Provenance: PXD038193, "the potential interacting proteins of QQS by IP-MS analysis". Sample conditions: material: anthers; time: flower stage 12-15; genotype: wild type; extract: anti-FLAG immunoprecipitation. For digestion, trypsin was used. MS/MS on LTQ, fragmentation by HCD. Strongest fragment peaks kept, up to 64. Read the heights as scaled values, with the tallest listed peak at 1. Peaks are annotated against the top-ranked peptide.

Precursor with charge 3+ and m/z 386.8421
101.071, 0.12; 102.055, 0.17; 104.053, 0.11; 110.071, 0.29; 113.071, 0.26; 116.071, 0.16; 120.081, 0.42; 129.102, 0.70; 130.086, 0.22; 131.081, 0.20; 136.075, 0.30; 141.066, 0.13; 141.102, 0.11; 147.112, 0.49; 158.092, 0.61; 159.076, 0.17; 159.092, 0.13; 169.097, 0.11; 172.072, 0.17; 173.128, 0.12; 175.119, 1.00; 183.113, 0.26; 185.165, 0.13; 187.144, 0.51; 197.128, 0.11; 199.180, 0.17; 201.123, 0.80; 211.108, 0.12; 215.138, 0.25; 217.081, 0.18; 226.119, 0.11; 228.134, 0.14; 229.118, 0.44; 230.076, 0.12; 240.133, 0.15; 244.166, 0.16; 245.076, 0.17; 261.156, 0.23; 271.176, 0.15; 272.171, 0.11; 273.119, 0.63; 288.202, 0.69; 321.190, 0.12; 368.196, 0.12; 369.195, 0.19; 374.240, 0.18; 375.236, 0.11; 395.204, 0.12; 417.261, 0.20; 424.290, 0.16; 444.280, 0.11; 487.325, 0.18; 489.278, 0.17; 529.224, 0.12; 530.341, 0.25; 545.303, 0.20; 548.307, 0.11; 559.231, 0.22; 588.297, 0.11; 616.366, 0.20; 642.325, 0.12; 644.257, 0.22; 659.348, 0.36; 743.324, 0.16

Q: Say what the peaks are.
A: {"y1 +R": 175.12, "y3 +GH": 369.20, "y4 +C[Carbamidomethyl]": 529.22, "y5 +D": 644.26, "y6 +V": 743.32, "b2 +LN": 228.13, "y1-NH3": 158.09, "b2-NH3": 211.11, "imm. M": 104.05, "imm. H": 110.07}

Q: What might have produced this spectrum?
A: LNGMVDC[Carbamidomethyl]GHR
How sure: 0.99
Other possibilities: none found

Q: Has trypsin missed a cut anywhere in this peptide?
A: No missed sites.